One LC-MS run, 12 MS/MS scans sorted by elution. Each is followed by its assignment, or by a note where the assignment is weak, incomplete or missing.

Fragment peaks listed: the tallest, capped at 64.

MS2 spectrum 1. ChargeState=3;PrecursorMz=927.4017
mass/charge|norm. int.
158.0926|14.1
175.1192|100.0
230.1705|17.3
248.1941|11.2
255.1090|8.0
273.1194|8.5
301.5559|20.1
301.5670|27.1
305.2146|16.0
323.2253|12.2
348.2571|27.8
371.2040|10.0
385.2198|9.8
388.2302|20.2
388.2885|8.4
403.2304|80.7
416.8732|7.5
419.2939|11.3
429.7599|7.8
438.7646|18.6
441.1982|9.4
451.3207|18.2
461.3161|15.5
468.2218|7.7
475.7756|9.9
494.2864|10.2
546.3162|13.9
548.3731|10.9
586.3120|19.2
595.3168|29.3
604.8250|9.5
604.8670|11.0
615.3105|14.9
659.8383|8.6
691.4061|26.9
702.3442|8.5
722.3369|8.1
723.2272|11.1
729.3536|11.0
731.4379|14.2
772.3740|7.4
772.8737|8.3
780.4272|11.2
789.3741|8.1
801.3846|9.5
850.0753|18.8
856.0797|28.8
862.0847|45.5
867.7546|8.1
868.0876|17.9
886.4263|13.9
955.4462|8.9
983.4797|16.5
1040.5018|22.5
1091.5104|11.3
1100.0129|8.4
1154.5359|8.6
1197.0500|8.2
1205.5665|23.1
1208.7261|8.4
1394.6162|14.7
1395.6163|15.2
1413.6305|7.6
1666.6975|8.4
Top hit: [TMTpro]-RTEARS[Phospho]S[Phospho]DEENGPPSSPDLDR isolated at M+1
Reliability: likely, 80%
Lower-ranked matches: [TMTpro]-RTEARS[Phospho]S[Phospho]DEEN[Deamidated]GPPSSPDLDR [unlikely, 10%]; [TMTpro]-RT[Phospho]EARSS[Phospho]DEENGPPSSPDLDR isolated at M+1 [unlikely, 5%]
Protein match: Proline-rich AKT1 substrate 1 (Akt1s1, Q9D1F4)
Fragment ions, taking the likeliest candidate: y1-NH3 158.0926, y1 175.1192, y2-NH3 273.1194, intact tag 305.2146, y3-H2O 385.2198, y3 403.2304, int. PDLD 441.1982, b1 461.3161, b6-H3PO4++ 494.2864, y5 615.3105, b3 691.4061, y6 702.3442, y7 789.3741, y8 886.4263, y9 983.4797, y10 1040.5018, y11 1154.5359, y13-H2O 1394.6162, y13-NH3 1395.6163

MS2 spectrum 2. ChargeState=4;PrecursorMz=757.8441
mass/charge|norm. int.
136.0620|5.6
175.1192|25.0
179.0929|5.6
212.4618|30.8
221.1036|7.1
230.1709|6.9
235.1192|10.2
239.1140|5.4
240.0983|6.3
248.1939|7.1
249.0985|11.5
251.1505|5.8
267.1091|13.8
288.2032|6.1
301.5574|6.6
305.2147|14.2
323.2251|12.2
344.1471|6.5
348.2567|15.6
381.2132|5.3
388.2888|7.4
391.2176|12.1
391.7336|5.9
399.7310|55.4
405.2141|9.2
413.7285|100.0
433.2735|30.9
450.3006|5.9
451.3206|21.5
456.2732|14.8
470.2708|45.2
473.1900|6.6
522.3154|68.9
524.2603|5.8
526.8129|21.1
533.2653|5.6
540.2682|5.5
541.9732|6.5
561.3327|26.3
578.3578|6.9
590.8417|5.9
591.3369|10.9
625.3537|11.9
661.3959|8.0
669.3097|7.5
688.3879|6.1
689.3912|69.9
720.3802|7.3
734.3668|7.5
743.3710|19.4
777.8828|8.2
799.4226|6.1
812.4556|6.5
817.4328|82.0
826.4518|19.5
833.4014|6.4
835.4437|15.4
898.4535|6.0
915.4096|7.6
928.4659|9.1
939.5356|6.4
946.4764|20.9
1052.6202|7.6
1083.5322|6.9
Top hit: [TMTpro]-QQQHLLQS[Phospho]PVS[Phospho]HHEPES[Phospho]PHLR
Reliability: confident, 98%
Matched intensity: 64%; Protein match: Brefeldin A-inhibited guanine nucleotide-exchange protein 1 (Arfgef1, G3X9K3)
Fragment ions: y1 175.1192, int. PH 235.1192, int. HE-CO 239.1140, int. HE-H2O 249.0985, int. HL 251.1505, int. HE 267.1091, y2 288.2032, intact tag 305.2147, b4-NH3++ 405.2141, b4++ 413.7285, b1 433.2735, b5++ 470.2708, y4 522.3154, b6++ 526.8129, b2 561.3327, b7++ 590.8417, y5-H3PO4 591.3369, b8-H3PO4++ 625.3537, a3 661.3959, b3 689.3912, y6-H3PO4 720.3802, y7-H3PO4 817.4328, b4 826.4518, y7 915.4096, b5 939.5356, y8-H3PO4 946.4764, b6 1052.6202, y9-H3PO4 1083.5322

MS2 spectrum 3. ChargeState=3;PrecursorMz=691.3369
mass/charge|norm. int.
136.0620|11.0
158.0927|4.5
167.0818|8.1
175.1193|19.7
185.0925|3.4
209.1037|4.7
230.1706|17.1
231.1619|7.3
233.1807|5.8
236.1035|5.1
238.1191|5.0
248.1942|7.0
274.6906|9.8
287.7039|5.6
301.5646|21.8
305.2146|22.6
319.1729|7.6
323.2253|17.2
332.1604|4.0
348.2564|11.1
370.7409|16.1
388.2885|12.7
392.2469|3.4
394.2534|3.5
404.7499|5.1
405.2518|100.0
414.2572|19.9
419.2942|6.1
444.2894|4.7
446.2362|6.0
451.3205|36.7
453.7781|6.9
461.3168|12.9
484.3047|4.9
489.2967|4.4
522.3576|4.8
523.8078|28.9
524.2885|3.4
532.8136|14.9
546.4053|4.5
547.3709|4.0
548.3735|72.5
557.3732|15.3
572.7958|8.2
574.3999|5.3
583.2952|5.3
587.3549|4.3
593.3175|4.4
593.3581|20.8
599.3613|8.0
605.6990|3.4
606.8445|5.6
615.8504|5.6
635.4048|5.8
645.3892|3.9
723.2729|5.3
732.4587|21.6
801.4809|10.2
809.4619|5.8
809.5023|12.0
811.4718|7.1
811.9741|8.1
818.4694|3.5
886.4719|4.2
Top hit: [TMTpro]-RLPS[Phospho]S[Phospho]PAS[Phospho]PSPK[TMTpro]
Reliability: probable, 90%
Matched intensity: 33%; Protein match: Band 4.1-like protein 1 (Epb41l1, Q9Z2H5)
Fragment ions: b1++ 231.1619, y2++ 274.6906, b2++ 287.7039, intact tag 305.2146, b4-H3PO4++ 370.7409, y1 451.3205, b1 461.3168, a2 546.4053, y2 548.3735, b2-NH3 557.3732, b2 574.3999, y3 635.4048, y4 732.4587, y5-H3PO4 801.4809

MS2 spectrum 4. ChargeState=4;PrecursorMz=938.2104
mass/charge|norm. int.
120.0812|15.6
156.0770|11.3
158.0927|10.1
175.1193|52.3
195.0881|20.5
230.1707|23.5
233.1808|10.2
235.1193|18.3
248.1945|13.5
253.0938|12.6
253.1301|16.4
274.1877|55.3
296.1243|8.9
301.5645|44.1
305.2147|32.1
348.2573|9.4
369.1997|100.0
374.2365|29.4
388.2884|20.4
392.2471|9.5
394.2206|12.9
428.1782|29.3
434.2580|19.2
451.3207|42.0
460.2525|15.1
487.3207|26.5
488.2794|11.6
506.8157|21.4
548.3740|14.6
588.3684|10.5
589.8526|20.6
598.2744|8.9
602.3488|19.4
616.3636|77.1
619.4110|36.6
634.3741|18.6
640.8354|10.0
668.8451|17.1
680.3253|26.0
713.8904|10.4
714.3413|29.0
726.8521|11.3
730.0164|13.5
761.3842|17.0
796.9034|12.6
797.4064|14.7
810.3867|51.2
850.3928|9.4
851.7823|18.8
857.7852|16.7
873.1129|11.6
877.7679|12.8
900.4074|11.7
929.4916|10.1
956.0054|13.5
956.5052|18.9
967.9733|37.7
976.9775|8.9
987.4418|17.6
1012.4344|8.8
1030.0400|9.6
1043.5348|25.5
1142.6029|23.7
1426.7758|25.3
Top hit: [TMTpro]-S[Phospho]LEPSENVHGAGGAFPASQTPSK[TMTpro]PASADGHR isolated at M+2
Reliability: probable, 85%
Matched intensity: 44%; Protein match: Proto-oncogene tyrosine-protein kinase Src (Src, P05480)
Fragment ions: imm F 120.0812, y1-NH3 158.0927, y1 175.1193, intact tag 305.2147, y3 369.1997, int. PSEN 428.1782, b2-H3PO4 487.3207, b3-H3PO4 616.3636, b10-H3PO4++ 668.8451, y11++ 713.8904, b3 714.3413, b13-H3PO4++ 761.3842, b14-H3PO4++ 796.9034, b14-H3PO4++ isotope 797.4064, y8 810.3867, b6-H3PO4 929.4916, y16++ 956.0054, y16++ isotope 956.5052, b7-H3PO4 1043.5348, b8-H3PO4 1142.6029, y11 1426.7758

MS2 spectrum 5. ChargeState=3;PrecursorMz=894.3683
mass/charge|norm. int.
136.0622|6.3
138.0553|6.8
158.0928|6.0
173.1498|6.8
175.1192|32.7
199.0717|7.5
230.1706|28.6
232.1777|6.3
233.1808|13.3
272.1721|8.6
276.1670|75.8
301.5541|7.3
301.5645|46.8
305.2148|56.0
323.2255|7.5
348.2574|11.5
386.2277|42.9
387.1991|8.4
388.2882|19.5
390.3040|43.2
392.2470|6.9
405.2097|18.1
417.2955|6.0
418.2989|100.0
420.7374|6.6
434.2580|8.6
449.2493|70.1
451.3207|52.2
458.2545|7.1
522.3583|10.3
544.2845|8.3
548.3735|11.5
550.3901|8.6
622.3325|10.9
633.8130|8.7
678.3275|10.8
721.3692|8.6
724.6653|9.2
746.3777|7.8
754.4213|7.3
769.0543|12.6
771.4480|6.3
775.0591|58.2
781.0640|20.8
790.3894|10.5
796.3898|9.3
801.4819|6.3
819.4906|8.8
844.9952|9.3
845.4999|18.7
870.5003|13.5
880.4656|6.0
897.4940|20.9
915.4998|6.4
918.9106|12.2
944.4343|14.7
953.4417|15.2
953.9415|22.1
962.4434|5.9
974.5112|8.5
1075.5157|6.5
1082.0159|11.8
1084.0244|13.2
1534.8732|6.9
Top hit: [TMTpro]-LPS[Phospho]SSSEM[Oxidation]GS[Phospho]QDGS[Phospho]PLRETR
Reliability: unlikely, 30%
Lower-ranked matches: [TMTpro]-LPSS[Phospho]SSEM[Oxidation]GS[Phospho]QDGS[Phospho]PLRETR [unlikely, 15%]; [TMTpro]-LPSSS[Phospho]SEM[Oxidation]GS[Phospho]QDGS[Phospho]PLRETR [unlikely, 10%]; [TMTpro]-LPSSSS[Phospho]EM[Oxidation]GS[Phospho]QDGS[Phospho]PLRETR [unlikely, 5%]
The fragments leave the site open.
Fragment ions, taking the likeliest candidate: y1-NH3 158.0928, y1 175.1192, y2 276.1670, intact tag 305.2148, y6++ 386.2277, y3-H2O 387.1991, a1 390.3040, y3 405.2097, b1 418.2989, y7-H3PO4++ 420.7374, y8-H3PO4++ 449.2493, y4-NH3 544.2845, y6-NH3 754.4213, y6 771.4480, y8-H3PO4 897.4940, b7-H3PO4 974.5112

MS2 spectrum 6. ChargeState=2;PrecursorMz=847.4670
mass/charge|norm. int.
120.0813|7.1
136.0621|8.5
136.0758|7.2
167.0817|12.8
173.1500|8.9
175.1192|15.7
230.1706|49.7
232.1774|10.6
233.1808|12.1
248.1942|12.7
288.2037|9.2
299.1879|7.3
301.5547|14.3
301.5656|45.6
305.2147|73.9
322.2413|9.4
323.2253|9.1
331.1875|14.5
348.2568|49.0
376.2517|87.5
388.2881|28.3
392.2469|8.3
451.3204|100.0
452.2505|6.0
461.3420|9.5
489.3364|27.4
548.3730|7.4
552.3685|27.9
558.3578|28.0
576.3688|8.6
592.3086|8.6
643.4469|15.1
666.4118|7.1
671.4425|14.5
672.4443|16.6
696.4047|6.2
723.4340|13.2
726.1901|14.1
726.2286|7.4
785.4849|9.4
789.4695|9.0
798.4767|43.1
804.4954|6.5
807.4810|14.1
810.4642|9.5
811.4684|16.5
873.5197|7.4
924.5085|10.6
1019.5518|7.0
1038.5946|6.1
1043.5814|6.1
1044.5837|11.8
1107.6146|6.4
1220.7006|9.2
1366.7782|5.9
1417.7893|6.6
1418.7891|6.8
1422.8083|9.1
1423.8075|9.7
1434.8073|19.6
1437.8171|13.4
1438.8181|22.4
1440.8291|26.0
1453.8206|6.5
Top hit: [TMTpro]-ALS[Phospho]INSGNTK[TMTpro] isolated at M+1
Reliability: confident, 99%
Matched intensity: 46%; Protein match: Electroneutral sodium bicarbonate exchanger 1 (Slc4a8, Q8JZR6)
Fragment ions: intact tag 305.2147, a1 348.2568, b1 376.2517, y1 451.3204, a2 461.3420, b2 489.3364, y2 552.3685, b3-H3PO4 558.3578, y3 666.4118, b4-H3PO4 671.4425, b4-H3PO4 isotope 672.4443, y4 723.4340, b5-H3PO4 785.4849, y5 810.4642, y5 isotope 811.4684, y6 924.5085, b8-H3PO4 1043.5814, b8-H3PO4 isotope 1044.5837

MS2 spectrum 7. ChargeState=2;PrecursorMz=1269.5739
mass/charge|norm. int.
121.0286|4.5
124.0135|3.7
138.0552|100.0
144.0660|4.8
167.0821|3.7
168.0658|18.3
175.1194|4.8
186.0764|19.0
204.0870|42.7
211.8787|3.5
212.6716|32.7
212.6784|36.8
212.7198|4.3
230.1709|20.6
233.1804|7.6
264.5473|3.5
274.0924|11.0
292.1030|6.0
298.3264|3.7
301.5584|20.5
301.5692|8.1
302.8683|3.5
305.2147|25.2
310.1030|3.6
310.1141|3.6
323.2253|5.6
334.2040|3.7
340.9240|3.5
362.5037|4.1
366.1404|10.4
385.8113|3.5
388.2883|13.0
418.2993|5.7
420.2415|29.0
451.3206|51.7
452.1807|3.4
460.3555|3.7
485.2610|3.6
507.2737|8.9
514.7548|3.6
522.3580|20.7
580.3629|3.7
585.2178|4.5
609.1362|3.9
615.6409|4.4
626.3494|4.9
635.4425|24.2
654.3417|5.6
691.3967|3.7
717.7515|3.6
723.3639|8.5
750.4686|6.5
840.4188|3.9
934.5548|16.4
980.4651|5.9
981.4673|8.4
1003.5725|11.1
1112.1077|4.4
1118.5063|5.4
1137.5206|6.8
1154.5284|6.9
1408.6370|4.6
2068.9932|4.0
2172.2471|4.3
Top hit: [TMTpro]-DSFS[Phospho]QESSPSS[Phospho]PSDLAK[TMTpro] isolated at M+1
Reliability: likely, 80%
Lower-ranked matches: [TMTpro]-DSFSQESS[Phospho]PSS[Phospho]PSDLAK[TMTpro] isolated at M+1 [unlikely, 10%]
The fragments leave the site open.
Protein match: Protein piccolo (Pclo, Q9QYX7)
Fragment ions, taking the likeliest candidate: intact tag 305.2147, b1 420.2415, y1 451.3206, b2 507.2737, y2 522.3580, a3 626.3494, y3 635.4425, b3 654.3417, b4-H3PO4 723.3639, y4 750.4686, y6 934.5548, b6-H3PO4 980.4651, b6-H3PO4 isotope 981.4673, y7-H3PO4 1003.5725, b8-H3PO4 1154.5284

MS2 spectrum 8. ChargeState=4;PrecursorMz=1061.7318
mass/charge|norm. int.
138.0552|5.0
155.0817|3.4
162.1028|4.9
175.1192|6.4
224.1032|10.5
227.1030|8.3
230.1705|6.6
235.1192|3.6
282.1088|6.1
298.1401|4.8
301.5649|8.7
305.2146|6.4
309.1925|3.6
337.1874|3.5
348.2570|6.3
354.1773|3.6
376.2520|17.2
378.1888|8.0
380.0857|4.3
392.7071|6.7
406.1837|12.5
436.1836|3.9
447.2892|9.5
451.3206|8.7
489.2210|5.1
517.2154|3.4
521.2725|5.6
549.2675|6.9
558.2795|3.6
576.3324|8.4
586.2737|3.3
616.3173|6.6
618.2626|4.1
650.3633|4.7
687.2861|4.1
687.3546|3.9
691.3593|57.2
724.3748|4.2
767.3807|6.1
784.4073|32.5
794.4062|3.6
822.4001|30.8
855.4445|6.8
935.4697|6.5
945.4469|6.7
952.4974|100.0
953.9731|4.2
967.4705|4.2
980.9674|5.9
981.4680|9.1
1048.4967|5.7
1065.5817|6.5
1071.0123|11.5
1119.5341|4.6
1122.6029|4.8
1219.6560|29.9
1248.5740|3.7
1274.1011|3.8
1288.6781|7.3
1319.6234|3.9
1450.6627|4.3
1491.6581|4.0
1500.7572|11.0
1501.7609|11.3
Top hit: [TMTpro]-AAEDMPEAEQDLERAPT[Phospho]PGGGHPDS[Phospho]PGLPAPAGQQQR isolated at M+2
Reliability: confident, 99%
Matched intensity: 79%; Protein match: Amyloid-beta A4 precursor protein-binding family A member 1 (Apba1, B2RUJ5)
Fragment ions: int. PG 155.0817, y1 175.1192, int. PE 227.1030, int. HP 235.1192, int. PEA 298.1401, intact tag 305.2146, int. PAPA 337.1874, a1 348.2570, int. PAGQ 354.1773, b1 376.2520, int. PDS[Phospho] 380.0857, y7++ 392.7071, int. PGGGH 406.1837, b2 447.2892, b3 576.3324, y5 616.3173, y6 687.3546, b4 691.3593, y7-NH3 767.3807, y7 784.4073, a5 794.4062, b5 822.4001, y8 855.4445, y9-NH3 935.4697, b14++ 945.4469, y9 952.4974, b15++ 980.9674, b15++ isotope 981.4680, b7 1048.4967, y10 1065.5817, b17-H3PO4++ 1071.0123, b8 1119.5341, y11 1122.6029, y12 1219.6560, b9 1248.5740, y13-H3PO4 1288.6781, b11 1491.6581, y15-H3PO4 1500.7572, y15-H3PO4 isotope 1501.7609

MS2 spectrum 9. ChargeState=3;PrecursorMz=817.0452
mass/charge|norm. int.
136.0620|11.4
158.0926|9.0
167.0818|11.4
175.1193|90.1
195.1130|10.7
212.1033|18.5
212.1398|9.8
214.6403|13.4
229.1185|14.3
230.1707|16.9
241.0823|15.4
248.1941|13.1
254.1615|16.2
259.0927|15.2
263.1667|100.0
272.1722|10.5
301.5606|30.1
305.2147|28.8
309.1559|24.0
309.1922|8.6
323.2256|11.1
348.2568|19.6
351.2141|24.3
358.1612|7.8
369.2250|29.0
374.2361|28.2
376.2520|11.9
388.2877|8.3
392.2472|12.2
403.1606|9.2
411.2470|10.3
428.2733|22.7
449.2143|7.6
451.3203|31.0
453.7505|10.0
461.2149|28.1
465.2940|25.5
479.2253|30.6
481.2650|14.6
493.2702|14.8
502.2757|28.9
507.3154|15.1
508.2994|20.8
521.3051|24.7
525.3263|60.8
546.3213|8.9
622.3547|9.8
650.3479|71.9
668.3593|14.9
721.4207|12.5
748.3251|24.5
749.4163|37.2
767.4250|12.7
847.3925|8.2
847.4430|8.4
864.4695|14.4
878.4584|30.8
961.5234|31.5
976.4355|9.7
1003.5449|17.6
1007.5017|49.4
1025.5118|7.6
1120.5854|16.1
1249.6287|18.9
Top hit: [TMTpro]-S[Phospho]FEVEEIEPPNST[Phospho]PPRR isolated at M+1
Reliability: probable, 85%
Lower-ranked matches: [TMTpro]-S[Phospho]FEVEEIEPPNS[Phospho]TPPRR isolated at M+1 [unlikely, 5%]
The fragments leave the site open.
Matched intensity: 63%; Protein match: Septin-9 (Septin9, Q80UG5)
Fragment ions, taking the likeliest candidate: y1-NH3 158.0926, y1 175.1193, int. PP 195.1130, int. PN 212.1033, y3++ 214.6403, int. EV 229.1185, int. EE-H2O 241.0823, int. PR 254.1615, int. EE 259.0927, y4++ 263.1667, intact tag 305.2147, int. PPN 309.1559, int. PPR 351.2141, int. EVE 358.1612, y3-NH3 411.2470, y3 428.2733, y8-H3PO4++ 453.7505, y9-H3PO4++ 502.2757, y4-H2O 507.3154, y4-NH3 508.2994, b2-H3PO4 521.3051, y4 525.3263, b3-H3PO4 650.3479, b3 748.3251, b4-H3PO4 749.4163, b4 847.3925, b5-H3PO4 878.4584, b5 976.4355, y9-H3PO4 1003.5449, b6-H3PO4 1007.5017, b7-H3PO4 1120.5854, b8-H3PO4 1249.6287

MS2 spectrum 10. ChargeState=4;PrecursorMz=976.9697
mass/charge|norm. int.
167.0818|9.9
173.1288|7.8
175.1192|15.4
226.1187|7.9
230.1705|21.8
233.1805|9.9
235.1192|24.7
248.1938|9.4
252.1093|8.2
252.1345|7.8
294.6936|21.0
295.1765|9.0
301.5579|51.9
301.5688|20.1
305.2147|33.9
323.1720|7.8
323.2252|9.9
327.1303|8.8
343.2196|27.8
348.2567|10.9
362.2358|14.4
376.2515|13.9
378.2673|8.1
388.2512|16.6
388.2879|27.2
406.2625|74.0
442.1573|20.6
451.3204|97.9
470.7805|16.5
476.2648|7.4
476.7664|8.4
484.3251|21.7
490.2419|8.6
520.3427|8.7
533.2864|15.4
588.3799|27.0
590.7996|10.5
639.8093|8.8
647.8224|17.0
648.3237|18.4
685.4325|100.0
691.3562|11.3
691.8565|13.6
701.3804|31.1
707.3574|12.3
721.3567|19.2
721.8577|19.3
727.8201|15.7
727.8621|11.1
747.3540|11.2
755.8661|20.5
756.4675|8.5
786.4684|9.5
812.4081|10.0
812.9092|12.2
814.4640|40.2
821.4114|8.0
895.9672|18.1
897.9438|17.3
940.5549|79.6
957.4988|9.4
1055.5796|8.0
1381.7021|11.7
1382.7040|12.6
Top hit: [TMTpro]-TPS[Phospho]ELHNDNFSLSTIAEGSHPNDDPSAPHK[TMTpro] isolated at M+2
Reliability: likely, 75%
Lower-ranked matches: [TMTpro]-T[Phospho]PSELHNDNFSLSTIAEGSHPNDDPSAPHK[TMTpro] isolated at M+2 [unlikely, 20%]
The fragments leave the site open.
Protein match: Isoform 2 of Chondroitin sulfate proteoglycan 5 (Cspg5, Q71M36-2)
Fragment ions, taking the likeliest candidate: int. HP 235.1192, int. HN 252.1093, y2++ 294.6936, intact tag 305.2147, int. PND 327.1303, y3++ 343.2196, a1 378.2673, b1 406.2625, int. PNDD 442.1573, y1 451.3204, y6++ 470.7805, b6-H3PO4++ 476.2648, b6-H3PO4++ isotope 476.7664, int. PSAPH 490.2419, b7-H3PO4++ 533.2864, y2 588.3799, b8-H3PO4++ 590.7996, b9-H3PO4++ 647.8224, b9-H3PO4++ isotope 648.3237, y3 685.4325, y10++ 691.3562, y10++ isotope 691.8565, b4-H3PO4 701.3804, b10-H3PO4++ 721.3567, b10-H3PO4++ isotope 721.8577, y4 756.4675, b5-H3PO4 814.4640, b12-H3PO4++ 821.4114, y6 940.5549, y7 1055.5796, y10 1381.7021, y10 isotope 1382.7040

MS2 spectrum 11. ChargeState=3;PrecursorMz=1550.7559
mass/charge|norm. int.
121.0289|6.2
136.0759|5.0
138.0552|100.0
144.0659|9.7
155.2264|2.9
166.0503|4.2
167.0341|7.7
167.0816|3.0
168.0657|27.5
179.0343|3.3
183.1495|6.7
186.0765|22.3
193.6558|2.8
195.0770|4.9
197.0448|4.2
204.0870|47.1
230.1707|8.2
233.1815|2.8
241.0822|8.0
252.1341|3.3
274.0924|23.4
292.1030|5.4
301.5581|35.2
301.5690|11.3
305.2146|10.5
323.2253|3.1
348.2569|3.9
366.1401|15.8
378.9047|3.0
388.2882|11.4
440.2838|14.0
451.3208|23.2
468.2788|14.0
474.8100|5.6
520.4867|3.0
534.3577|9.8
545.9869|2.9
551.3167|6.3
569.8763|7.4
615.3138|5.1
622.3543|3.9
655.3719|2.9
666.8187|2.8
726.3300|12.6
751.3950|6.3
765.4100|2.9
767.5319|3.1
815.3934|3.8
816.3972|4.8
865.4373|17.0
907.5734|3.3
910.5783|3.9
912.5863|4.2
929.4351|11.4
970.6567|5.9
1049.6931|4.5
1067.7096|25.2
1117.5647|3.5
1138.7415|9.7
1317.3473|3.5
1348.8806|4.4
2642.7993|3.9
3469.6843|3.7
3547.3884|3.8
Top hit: [TMTpro]-YM[Oxidation]AENPTAGVVQEEEEDNLEYDS[Phospho]DGNPIAPSK[TMTpro]K[TMTpro] isolated at M+2
Reliability: possible, 45%
Lower-ranked matches: [TMTpro]-YM[Oxidation]AENPT[Phospho]AGVVQEEEEDNLEYDSDGNPIAPSK[TMTpro]K[TMTpro] isolated at M+2 [unlikely, 30%]; [TMTpro]-YM[Oxidation]AENPTAGVVQEEEEDNLEY[Phospho]DSDGNPIAPSK[TMTpro]K[TMTpro] isolated at M+2 [unlikely, 5%]
The fragments leave the site open.
Protein match: ATP-dependent RNA helicase DDX42 (Ddx42, Q810A7)
Fragment ions, taking the likeliest candidate: imm Y 136.0759, intact tag 305.2146, a1 440.2838, y1 451.3208, b1 468.2788, y4++ 534.3577, b2-CH4SO 551.3167, y5++ 569.8763, b2 615.3138, b3-CH4SO 622.3543, b4-CH4SO 751.3950, b4 815.3934, b4 isotope 816.3972, b5-CH4SO 865.4373, b5 929.4351, y3 970.6567, y4-H2O 1049.6931, y4 1067.7096, y5 1138.7415, y7 1348.8806

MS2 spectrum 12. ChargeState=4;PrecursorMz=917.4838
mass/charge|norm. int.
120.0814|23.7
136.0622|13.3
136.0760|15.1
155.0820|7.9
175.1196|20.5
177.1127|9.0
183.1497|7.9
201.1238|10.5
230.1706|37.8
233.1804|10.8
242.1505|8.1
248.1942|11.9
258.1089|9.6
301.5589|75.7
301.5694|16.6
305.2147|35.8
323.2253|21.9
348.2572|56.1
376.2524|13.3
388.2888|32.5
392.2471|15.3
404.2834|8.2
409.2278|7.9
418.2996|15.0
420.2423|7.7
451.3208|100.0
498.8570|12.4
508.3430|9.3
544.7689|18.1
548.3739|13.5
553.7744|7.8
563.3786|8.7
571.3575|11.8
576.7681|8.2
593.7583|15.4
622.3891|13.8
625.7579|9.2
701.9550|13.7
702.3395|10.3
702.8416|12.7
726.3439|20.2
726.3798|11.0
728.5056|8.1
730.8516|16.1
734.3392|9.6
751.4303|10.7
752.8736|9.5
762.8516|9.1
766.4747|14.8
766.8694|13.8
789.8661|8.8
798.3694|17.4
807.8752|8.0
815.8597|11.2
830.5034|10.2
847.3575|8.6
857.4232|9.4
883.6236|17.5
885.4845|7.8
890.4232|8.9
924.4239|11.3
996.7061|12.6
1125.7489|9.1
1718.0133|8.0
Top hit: [TMTpro]-ARSM[Oxidation]DS[Phospho]SDLSDGAVTLQEYLELK[TMTpro]K[TMTpro] isolated at M+2
Reliability: unlikely, 35%
Lower-ranked matches: [TMTpro]-ARSM[Oxidation]DSS[Phospho]DLSDGAVTLQEYLELK[TMTpro]K[TMTpro] isolated at M+2 [unlikely, 30%]; [TMTpro]-ARS[Phospho]M[Oxidation]DSSDLSDGAVTLQEYLELK[TMTpro]K[TMTpro] isolated at M+2 [unlikely, 25%]
The fragments leave the site open.
Protein match: ARF GTPase-activating protein GIT1 (Git1, Q68FF6)
Fragment ions, taking the likeliest candidate: imm Y 136.0760, intact tag 305.2147, a1 348.2572, b1 376.2524, y1 451.3208, y3++ 498.8570, y4++ 563.3786, b8-H3PO4++ 576.7681, b8++ 625.7579, b11-H3PO4++ 734.3392, b12-H3PO4++ 762.8516, b13-H3PO4++ 798.3694, b13++ 847.3575, y2 883.6236, y3 996.7061, y4 1125.7489

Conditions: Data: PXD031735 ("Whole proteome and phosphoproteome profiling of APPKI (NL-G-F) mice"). Sample from Mus musculus. Brains lysed, digested, labeled with 16 TMT tags and pooled; basic pH RP fractionation, 95% phosphopeptide enrichment and 5% whole proteome; nano-LC 2.5 h (proteome) or 4 h (phospho) gradient on Q Exactive HF. The sample: material: brain. Proteolysis was carried out with trypsin. Mass spectrometer: Q Exactive HF. Fragmentation method: HCD.